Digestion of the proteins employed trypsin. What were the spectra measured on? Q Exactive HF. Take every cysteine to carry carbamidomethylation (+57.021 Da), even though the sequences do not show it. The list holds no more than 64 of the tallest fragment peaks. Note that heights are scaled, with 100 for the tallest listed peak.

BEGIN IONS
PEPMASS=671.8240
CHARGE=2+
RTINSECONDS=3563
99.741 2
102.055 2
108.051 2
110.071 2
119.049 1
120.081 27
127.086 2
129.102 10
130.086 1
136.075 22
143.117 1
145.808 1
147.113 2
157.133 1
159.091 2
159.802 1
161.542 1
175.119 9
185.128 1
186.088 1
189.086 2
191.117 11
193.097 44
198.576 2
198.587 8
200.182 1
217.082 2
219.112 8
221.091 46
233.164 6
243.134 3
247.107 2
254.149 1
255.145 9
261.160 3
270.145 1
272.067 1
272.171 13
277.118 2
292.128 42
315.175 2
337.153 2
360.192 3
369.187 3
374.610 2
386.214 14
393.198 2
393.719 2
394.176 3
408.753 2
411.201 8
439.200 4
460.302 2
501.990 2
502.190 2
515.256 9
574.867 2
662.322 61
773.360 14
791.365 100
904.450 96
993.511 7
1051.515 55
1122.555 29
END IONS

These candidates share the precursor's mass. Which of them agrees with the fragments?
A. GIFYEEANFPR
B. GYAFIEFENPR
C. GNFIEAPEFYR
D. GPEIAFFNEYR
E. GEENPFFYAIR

B, sequence GYAFIEFENPR.

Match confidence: 99%
Peak assignments: [(175.119, "y1"), (272.171, "y2"), (386.214, "y3"), (515.256, "y4"), (662.322, "y5"), (791.365, "y6"), (904.450, "y7"), (1051.515, "y8"), (1122.555, "y9"), (221.091, "b2"), (292.128, "b3"), (439.200, "b4"), (255.145, "y2-NH3"), (369.187, "y3-NH3"), (773.360, "y6-H2O"), (193.097, "a2"), (411.201, "a4"), (191.117, "internal AF-CO"), (219.112, "internal AF"), (233.164, "internal FI-CO"), (243.134, "internal IE"), (261.160, "internal FI"), (277.118, "internal EF"), (102.055, "E immonium"), (120.081, "F immonium"), (136.075, "Y immonium")]